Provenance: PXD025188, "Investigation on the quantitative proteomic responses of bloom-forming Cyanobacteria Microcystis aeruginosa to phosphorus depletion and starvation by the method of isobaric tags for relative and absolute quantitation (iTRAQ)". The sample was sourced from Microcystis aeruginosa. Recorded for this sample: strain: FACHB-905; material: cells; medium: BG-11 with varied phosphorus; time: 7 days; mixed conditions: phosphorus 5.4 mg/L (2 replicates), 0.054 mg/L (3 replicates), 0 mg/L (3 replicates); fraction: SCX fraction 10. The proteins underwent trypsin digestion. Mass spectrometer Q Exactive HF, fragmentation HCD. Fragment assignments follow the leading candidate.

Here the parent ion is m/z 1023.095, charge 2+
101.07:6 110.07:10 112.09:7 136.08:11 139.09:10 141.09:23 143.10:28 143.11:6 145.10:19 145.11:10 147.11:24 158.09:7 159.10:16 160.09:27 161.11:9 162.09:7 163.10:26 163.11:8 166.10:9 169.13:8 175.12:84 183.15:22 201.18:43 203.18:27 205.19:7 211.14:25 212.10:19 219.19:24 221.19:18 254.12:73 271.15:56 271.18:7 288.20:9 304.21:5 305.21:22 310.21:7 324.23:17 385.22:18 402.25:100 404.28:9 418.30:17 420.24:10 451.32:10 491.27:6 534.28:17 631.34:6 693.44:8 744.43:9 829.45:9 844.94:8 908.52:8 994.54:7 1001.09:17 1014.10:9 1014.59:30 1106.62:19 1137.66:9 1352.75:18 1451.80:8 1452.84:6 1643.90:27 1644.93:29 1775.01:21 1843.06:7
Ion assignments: 402.25 -> y3, 175.12 -> y1, 254.12 -> b2-NH3, 271.15 -> b2, 1014.59 -> prec-NH3++, 211.14 -> int(PI), 183.15 -> int(PI-CO), 1775.01 -> y17, 1106.62 -> b11, 212.10 -> int(GGP), 385.22 -> y3-NH3, 1352.75 -> y13, 324.23 -> int(PIL), 1014.10 -> prec-H2O++, 1137.66 -> y10, 288.20 -> y2, 693.44 -> b6, 908.52 -> b9, 1451.80 -> y14, 310.21 -> int(PVI), 271.18 -> y2-NH3, 112.09 -> R-NH3 immonium, 158.09 -> y1-NH3
Possible sequences:
#1 NRPILVTGGPTPVIIDNIR (confidence 0.90)
Modified residues: none
Chemical formula: C91H157N27O26
Monoisotopic mass: 2044.1793 Da
Cleavages seen: 8 of 18
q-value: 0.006
Precursor neutral mass: 2044.175 Da